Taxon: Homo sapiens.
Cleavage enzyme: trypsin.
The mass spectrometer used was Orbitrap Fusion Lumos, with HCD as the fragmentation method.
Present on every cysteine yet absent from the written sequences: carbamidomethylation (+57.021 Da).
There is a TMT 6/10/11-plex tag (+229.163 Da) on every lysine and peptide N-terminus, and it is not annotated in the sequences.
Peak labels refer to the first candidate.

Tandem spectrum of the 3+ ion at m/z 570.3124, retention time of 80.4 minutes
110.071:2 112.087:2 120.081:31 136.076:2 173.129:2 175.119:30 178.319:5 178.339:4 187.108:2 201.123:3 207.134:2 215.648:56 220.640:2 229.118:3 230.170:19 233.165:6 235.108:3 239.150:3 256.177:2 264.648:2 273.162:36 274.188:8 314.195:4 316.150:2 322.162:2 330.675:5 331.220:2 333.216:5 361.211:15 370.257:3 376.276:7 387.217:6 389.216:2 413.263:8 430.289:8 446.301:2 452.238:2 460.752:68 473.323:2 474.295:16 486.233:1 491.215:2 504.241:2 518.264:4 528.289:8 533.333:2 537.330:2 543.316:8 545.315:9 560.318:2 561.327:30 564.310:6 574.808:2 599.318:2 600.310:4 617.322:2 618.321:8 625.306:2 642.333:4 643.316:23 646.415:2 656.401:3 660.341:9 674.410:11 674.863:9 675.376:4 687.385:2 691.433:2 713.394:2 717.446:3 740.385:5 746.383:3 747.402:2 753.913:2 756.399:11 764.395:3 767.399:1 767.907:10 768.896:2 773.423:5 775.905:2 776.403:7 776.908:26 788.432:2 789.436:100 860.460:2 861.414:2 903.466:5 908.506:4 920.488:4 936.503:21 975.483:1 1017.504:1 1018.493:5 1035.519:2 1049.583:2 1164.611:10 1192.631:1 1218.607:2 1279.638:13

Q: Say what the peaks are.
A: 112.087 = R-NH3 immonium; 120.081 = F immonium; 173.129 = internal LS-CO; 175.119 = y1; 201.123 = internal LS; 207.134 = y3-NH3++; 215.648 = y3++; 229.118 = internal LD; 230.170 = intact tag; 256.177 = internal VR; 264.648 = y4-NH3++; 273.162 = y4++; 314.195 = y2-NH3; 316.150 = internal SLD; 322.162 = y5-NH3++; 330.675 = y5++; 331.220 = y2; 333.216 = a1; 361.211 = b1; 387.217 = y6++; 413.263 = y3-NH3; 430.289 = y3; 446.301 = a2; 452.238 = y7-NH3++; 460.752 = y7++; 474.295 = b2; 486.233 = internal DDVR; 491.215 = internal DFLD; 518.264 = y8++; 528.289 = y4-NH3; 533.333 = a3; 543.316 = b3-H2O; 545.315 = y4; 561.327 = b3; 564.310 = prec-H2O+++; 574.808 = y9++; 618.321 = y10++; 642.333 = y5-H2O; 643.316 = y5-NH3; 646.415 = a4; 656.401 = b4-H2O; 660.341 = y5; 674.410 = b4; 674.863 = y11++; 756.399 = y6-NH3; 767.907 = b11++; 773.423 = y6; 789.436 = b5; 903.466 = y7-NH3; 908.506 = a6; 920.488 = y7; 936.503 = b6; 1017.504 = y8-H2O; 1018.493 = y8-NH3; 1035.519 = y8; 1049.583 = b7; 1164.611 = b8; 1218.607 = y10-NH3; 1279.638 = b9

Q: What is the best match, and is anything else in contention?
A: MLSLDFLDDVRR
Chance of being right: 99%

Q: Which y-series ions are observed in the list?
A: y1, y2, y3, y4, y5, y6, y7, y8, y9, y10 and y11.

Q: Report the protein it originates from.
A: Signal peptidase complex catalytic subunit SEC11A (SEC11A, P67812), residues 1 to 12.

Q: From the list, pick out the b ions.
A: b1, b2, b3, b4, b5, b6, b7, b8, b9 and b11.